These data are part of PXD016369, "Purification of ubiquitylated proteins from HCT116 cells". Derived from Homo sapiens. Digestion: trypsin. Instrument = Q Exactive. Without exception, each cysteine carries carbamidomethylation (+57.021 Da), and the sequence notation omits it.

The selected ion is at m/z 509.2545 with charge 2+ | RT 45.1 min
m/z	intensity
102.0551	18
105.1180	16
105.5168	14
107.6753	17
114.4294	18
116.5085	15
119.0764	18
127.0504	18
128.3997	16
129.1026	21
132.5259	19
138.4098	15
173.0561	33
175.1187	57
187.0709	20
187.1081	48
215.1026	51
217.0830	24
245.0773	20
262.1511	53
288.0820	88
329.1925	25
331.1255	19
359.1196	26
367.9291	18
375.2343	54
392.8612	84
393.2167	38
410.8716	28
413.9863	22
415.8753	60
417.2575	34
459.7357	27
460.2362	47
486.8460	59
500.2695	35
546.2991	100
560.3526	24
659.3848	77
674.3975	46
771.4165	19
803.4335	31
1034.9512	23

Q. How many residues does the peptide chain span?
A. 8 amino acid residues.

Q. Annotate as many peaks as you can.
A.
ion	m/z
imm(E)	102.06
b2	173.06
y1	175.12
b3	288.08
a4	331.13
b4	359.12
y2	417.26
y3	546.30
y4	659.38

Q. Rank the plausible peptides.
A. GDDALEK(gg)R
How sure: fairly high
Probable second peptide in the scan: VDENGKISR (2+, m/z 509.27): b2 215.10, y2 262.15, y3 375.23, y5 560.35, y6 674.40, y7 803.43